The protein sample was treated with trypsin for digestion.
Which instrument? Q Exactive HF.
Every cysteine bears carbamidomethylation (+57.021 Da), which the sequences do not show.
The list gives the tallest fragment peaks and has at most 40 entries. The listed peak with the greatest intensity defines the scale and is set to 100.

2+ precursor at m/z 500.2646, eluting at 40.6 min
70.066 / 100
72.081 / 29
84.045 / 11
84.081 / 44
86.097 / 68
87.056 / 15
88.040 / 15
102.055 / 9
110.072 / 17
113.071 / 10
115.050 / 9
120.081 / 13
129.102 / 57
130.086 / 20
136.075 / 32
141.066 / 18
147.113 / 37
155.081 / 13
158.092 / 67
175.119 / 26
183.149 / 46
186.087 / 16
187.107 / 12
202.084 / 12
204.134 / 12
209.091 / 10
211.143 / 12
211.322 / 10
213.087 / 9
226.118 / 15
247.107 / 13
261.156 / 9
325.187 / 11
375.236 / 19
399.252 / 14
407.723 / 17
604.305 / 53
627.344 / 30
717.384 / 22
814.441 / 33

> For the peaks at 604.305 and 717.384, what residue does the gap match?
The residue matching the gap of 113.079 is leucine or isoleucine (L/I), residue mass 113.084.

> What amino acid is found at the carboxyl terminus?
Arginine (R).

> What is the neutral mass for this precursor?
Neutral mass: 998.515 Da; formula: (m/z − 1.00728) × 2.

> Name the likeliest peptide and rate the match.
NAPINDLSR
Confidence in the match: confident

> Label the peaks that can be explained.
175.119	y1 +R
375.236	y3 +LS
604.305	y5 +ND
717.384	y6 +I
814.441	y7 +P
407.723	y7^2
186.087	b2 +NA
87.056	a1
158.092	a2
183.149	PI-CO internal
211.143	PI internal
325.187	PIN internal
70.066	imm P
86.097	imm L/I
88.040	imm D

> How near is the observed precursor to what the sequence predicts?
The calculated value is m/z 500.2645, and the resulting error is +0.1 ppm.

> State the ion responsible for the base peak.
That peak, m/z 70.066, is imm P: the immonium ion of proline.